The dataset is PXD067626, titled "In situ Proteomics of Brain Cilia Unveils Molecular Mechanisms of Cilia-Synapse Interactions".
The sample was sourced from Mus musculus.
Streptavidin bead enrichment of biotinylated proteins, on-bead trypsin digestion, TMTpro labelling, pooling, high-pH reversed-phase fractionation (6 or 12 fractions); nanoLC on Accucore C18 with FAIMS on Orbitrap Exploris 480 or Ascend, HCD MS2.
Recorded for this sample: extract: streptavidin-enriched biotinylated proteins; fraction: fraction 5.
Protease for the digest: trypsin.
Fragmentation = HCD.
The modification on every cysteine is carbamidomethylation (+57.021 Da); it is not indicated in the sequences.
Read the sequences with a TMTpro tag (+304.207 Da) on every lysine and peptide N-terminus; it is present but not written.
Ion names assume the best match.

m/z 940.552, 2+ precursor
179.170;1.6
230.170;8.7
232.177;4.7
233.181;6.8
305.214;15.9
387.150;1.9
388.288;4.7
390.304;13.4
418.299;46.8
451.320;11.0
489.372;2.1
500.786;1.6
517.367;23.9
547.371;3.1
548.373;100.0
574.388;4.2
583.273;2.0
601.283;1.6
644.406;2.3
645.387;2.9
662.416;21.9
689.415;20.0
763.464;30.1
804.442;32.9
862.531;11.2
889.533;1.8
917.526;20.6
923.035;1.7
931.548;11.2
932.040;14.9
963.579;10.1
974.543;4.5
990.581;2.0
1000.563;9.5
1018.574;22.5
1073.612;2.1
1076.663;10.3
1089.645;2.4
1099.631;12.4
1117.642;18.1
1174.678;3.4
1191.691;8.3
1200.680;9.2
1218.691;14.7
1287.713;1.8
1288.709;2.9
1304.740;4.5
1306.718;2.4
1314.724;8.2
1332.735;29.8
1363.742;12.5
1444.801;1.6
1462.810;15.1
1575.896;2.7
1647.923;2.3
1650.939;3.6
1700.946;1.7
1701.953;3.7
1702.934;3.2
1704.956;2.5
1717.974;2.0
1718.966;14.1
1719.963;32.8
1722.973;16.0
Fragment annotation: {"whole tag": 305.214, "int(VGDD)": 387.150, "a1": 390.304, "b1": 418.299, "y1": 451.320, "a2": 489.372, "b2": 517.367, "y2": 548.373, "b3": 574.388, "y3-H2O": 644.406, "y3-NH3": 645.387, "y3": 662.416, "b4": 689.415, "y4": 763.464, "b5": 804.442, "y5": 862.531, "a6": 889.533, "b6": 917.526, "precursor-H2O²⁺": 931.548, "precursor-NH3²⁺": 932.040, "y6": 963.579, "a7": 990.581, "b7-H2O": 1000.563, "b7": 1018.574, "y7": 1076.663, "a8": 1089.645, "b8-H2O": 1099.631, "b8": 1117.642, "y8": 1191.691, "b9-H2O": 1200.680, "b9": 1218.691, "y9-H2O": 1288.709, "a10": 1304.740, "y9": 1306.718, "b10-H2O": 1314.724, "b10": 1332.735, "y10": 1363.742, "y11-H2O": 1444.801, "y11": 1462.810}
Proposed sequence: IVGDDLTVTNPK (prob. 99%)
PTMs: only the fixed ones; Elemental formula: C71[13C]14H144N16[15N]4O26; Theoretical neutral mass: 1879.0912 Da; Share of listed intensity explained: 82%; Cleavages seen: 11 of 11